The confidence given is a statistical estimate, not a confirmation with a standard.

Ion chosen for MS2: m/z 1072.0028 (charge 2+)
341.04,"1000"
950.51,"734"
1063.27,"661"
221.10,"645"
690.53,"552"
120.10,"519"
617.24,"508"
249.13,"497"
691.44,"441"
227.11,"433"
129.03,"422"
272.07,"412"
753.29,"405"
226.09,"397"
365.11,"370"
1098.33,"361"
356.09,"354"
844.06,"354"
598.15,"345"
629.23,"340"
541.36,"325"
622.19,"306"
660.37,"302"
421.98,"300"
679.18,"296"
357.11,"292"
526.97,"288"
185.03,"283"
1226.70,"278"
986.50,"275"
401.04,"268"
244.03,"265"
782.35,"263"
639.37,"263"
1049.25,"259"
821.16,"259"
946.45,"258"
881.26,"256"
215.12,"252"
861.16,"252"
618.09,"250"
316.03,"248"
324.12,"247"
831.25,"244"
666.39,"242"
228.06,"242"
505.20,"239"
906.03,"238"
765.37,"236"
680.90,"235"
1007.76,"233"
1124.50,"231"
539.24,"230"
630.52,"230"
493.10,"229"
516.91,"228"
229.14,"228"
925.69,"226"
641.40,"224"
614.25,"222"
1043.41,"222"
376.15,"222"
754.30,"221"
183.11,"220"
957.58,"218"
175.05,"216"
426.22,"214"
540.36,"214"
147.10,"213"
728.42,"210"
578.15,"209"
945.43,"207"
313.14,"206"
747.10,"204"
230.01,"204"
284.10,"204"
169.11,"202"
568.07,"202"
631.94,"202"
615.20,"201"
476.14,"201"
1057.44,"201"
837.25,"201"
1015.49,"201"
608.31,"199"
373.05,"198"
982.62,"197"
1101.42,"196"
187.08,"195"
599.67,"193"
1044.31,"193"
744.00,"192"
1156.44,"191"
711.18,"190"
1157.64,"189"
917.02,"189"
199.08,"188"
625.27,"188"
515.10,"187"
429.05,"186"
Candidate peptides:
1. QDPQDYGLADDVFSVQAFK, secure, 98%
Modified residues: none | Monoisotopic mass: 2141.9906 Da | Intensity explained: 22% | Backbone bonds with an ion: 8 of 18 | From protein: DNA-directed RNA polymerases I and III subunit RPAC1 (Polr1C, Q9VMX3) | Location: 20-38 | Species: Drosophila melanogaster
Fragment annotation:
- 120.10: imm(F)
- 129.03: y1-H2O
- 147.10: y1
- 226.09: b2-H2O
- 244.03: b2
- 313.14: a3
- 324.12: b3-NH3
- 341.04: b3
- 365.11: y3
- 476.14: y4-NH3
- 493.10: y4
- 679.18: y6
- 747.10: b6
- 950.51: y17^2
- 1063.27: precursor-H2O^2
- 1226.70: y11

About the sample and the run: The study covers Drosophila melanogaster and Homo sapiens. Experimental condition: strain: S2. Peptides were produced with trypsin as the protease. Note that the instrument was Orbitrap Fusion. Fragment masses are of low resolution, good to about 0.5 m/z.